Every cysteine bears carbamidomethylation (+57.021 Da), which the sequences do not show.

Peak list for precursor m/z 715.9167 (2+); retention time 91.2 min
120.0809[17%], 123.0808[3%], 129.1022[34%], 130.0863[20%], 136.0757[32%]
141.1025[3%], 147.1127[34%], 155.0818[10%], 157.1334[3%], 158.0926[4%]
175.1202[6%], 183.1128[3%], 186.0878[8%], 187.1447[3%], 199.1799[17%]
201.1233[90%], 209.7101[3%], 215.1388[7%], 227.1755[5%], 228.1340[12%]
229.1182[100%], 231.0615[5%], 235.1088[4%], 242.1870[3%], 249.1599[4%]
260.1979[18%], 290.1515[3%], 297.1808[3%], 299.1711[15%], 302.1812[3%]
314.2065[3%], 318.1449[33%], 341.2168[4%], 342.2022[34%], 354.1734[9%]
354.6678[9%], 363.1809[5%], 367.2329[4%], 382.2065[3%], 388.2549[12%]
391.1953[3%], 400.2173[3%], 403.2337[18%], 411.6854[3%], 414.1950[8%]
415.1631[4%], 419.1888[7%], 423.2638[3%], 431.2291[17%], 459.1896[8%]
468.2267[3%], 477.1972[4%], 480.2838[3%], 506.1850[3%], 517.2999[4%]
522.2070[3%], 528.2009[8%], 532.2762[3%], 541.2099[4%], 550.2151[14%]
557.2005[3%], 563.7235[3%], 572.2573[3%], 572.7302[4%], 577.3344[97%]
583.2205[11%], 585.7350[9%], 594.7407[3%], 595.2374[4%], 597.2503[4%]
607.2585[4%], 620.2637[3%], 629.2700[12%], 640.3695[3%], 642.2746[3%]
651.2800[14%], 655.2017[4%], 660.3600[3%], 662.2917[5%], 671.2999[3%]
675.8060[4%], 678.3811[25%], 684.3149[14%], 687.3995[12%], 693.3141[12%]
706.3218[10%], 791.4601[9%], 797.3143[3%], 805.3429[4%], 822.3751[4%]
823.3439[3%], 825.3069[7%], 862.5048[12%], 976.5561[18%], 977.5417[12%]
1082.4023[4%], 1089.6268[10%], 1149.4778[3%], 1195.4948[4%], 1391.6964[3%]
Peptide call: DLIINAITPGYIK (very strong)
Modified residues: none
Monoisotopic mass: 1429.8181 Da
Share of listed intensity explained: 64%
Taxon: Phaeodactylum tricornutum
Observed mass: 1429.819 Da
Fragment annotation: 229.1182 = b2; 577.3344 = y5; 201.1233 = a2; 147.1127 = y1; 342.2022 = b3; 129.1022 = y1-18; 318.1449 = internal PGY; 136.0757 = immonium Y; 678.3811 = y6; 130.0863 = y1-17; 976.5561 = y9; 260.1979 = y2; 431.2291 = internal PGYI; 199.1799 = internal LI-28; 299.1711 = internal INA; 862.5048 = y8; 228.1340 = internal IN; 1089.6268 = y10; 155.0818 = internal PG; 791.4601 = y7; 186.0878 = internal NA; 215.1388 = internal IT; 227.1755 = internal LI; 158.0926 = internal NA-28; 341.2168 = internal IIN; 640.3695 = b6; 314.2065 = a3; 400.2173 = internal NAIT; 242.1870 = y2-18; 480.2838 = y4; 423.2638 = y3; 187.1447 = internal IT-28; 660.3600 = y6-18

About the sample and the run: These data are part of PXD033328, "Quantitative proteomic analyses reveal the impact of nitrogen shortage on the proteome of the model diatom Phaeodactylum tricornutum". Sample organism: Phaeodactylum tricornutum. 20 µg protein stacked in NuPAGE gel, in-gel trypsin digestion, tip-based strong cation exchange into 4 fractions, C18 desalting; nanoLC (Reprosil C18, 140 min gradient) on Q Exactive HF, data-dependent MS/MS. Proteolysis: trypsin. Fragmentation: HCD; instrument: Q Exactive HF.